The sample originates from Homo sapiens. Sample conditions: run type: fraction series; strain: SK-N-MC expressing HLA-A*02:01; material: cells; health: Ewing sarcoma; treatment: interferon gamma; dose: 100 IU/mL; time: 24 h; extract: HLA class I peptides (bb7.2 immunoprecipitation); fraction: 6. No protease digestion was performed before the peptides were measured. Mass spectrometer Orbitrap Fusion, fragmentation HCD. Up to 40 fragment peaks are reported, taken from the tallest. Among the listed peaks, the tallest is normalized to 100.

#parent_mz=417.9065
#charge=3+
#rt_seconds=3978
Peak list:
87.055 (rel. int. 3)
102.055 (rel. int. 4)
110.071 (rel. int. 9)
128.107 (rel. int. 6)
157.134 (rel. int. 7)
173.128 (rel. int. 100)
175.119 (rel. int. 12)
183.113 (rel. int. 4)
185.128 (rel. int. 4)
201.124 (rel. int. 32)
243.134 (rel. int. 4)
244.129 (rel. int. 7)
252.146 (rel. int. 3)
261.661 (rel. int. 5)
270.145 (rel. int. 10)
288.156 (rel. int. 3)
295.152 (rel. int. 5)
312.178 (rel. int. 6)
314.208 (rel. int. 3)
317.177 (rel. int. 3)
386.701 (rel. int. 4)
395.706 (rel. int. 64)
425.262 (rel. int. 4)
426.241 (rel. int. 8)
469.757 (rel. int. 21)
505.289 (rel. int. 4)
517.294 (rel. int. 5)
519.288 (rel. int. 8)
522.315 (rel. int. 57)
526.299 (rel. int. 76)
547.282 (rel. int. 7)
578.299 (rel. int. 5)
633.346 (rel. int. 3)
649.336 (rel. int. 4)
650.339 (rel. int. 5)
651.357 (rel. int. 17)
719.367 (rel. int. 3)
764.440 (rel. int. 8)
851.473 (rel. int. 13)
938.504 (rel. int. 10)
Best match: SILSSLEPLHR
Probability correct: 99%
PTMs: none
Elemental formula: C55H94N16O17
Theoretical neutral mass: 1250.6983 Da
Share of listed intensity explained: 77%
Backbone bonds with an ion: 9 of 10
Protein's organism: Homo sapiens
Peak assignments: 102.055 [immonium E], 110.071 [immonium H], 173.128 [a2], 175.119 [y1], 183.113 [b2-H2O], 201.124 [b2], 243.134 [internal LE], 261.661 [y4^2], 270.145 [internal LSS-H2O], 288.156 [internal LSS], 295.152 [y2-NH3], 312.178 [y2], 314.208 [b3], 317.177 [y5-H2O^2], 425.262 [y3], 426.241 [y7^2], 469.757 [y8^2], 505.289 [y4-NH3], 517.294 [y9-H2O^2], 522.315 [y4], 526.299 [y9^2], 633.346 [y5-H2O], 651.357 [y5], 764.440 [y6], 851.473 [y7], 938.504 [y8]